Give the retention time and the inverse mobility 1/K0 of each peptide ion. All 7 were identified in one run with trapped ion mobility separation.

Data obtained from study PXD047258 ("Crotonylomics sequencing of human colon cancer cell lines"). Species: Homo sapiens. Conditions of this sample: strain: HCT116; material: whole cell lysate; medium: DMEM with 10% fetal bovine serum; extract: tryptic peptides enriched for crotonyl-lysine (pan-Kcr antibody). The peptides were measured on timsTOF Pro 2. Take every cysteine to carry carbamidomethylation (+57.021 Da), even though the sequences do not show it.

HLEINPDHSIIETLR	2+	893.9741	32.3	1.132
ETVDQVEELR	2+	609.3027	21.2	0.922
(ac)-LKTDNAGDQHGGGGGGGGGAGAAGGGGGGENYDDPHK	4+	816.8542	8.1	1.097
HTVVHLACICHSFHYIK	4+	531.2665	22.9	0.835
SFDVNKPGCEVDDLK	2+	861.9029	23.1	1.088
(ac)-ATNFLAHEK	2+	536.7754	26.6	0.876
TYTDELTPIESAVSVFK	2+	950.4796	53.0	1.162